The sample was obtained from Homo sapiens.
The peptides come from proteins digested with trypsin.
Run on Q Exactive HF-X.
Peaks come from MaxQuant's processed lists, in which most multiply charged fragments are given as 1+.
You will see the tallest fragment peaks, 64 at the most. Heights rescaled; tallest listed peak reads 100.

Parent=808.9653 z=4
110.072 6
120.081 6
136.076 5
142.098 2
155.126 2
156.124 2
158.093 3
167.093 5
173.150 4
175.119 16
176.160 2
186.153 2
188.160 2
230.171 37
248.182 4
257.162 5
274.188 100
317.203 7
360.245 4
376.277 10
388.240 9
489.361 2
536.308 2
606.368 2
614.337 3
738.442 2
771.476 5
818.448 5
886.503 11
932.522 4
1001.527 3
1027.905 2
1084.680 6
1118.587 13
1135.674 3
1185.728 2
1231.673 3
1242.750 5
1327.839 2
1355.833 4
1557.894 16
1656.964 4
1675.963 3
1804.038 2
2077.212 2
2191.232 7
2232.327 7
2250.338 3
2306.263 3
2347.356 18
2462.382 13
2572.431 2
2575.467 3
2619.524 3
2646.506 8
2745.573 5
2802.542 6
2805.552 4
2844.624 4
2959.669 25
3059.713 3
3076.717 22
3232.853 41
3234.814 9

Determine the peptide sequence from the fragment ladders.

Neutral precursor mass: 3231.832 Da, from m/z 808.9653 at charge 4+.

y series, read from the C-terminus, beginning at water plus a proton (19.018):
y1 175.119: +156.101 = R
y2 274.188: +99.069 = V
y 771.476: +497.288 = a gap of unknown composition
y 886.503: +115.027 = D
y 1001.527: +115.024 = possibly D
y 1675.963: +674.436 = a gap of unknown composition
y 2619.524: +943.561 = a gap of unknown composition
Spacing between the final y ion and MH+: 613.32 = a gap of unknown composition

Starting from a proton (1.007), the b series reads from the N-terminus:
b1 317.203: +316.196 = S with the terminal +229.16
b2 388.240: +71.037 = A
b4 614.337: +226.097 = possibly E + P (order not shown)
b6 1084.680: +470.343 = possibly K(+229.16) + L/I (order not shown)
b7 1185.728: +101.048 = T
b8 1242.750: +57.022 = G
b9 1355.833: +113.083 = L/I
b11 1557.894: +202.061 = possibly A + M, or D + S (order not shown)
b12 1656.964: +99.070 = V
b13 1804.038: +147.074 = F
b15 2232.327: +428.289 = possibly A + K(+229.16) (order not shown)
b16 2347.356: +115.029 = possibly D
b17 2462.382: +115.026 = D
b18 2575.467: +113.085 = L/I
b19 2646.506: +71.039 = A
b20 2745.573: +99.067 = V
b21 2844.624: +99.051 = V
b22 2959.669: +115.045 = D
How far from the last b ion to MH+ minus water? 255.16 = possibly R + V (order not shown)

That gives (tmt)-SA<gap 226.097><gap 470.343>TGL<gap 202.061>VF<gap 428.289><gap 115.029>DLAVVDVR; these steps do not settle the rest. Read L as L or I.

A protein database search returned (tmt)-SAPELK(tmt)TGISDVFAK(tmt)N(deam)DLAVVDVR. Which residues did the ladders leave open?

PE accounts for the 226.097 gap (calc. 226.095).
LK(tmt) accounts for the 470.343 gap (calc. 470.342).
SD accounts for the 202.061 gap (calc. 202.059).
AK(tmt) accounts for the 428.289 gap (calc. 428.295).
N(deam) accounts for the 115.029 gap (calc. 115.027).
Its calculated mass is 3231.832 Da, and the precursor gives 3231.832.

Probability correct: 99%
Matched peaks: 175.119: y1, 274.188: y2, 771.476: y7, 886.503: y8, 1001.527: y9, 1675.963: y13, 2619.524: y20, 317.203: b1, 388.240: b2, 614.337: b4, 1084.680: b6, 1185.728: b7, 1242.750: b8, 1355.833: b9, 1557.894: b11, 1656.964: b12, 1804.038: b13, 2232.327: b15, 2347.356: b16, 2462.382: b17, 2575.467: b18, 2646.506: b19, 2745.573: b20, 2844.624: b21, 2959.669: b22, 158.093: y1-NH3, 257.162: y2-NH3, 360.245: a2, 1327.839: a9, 3232.853: precursor, 120.081: Imm-F, 230.171: whole tag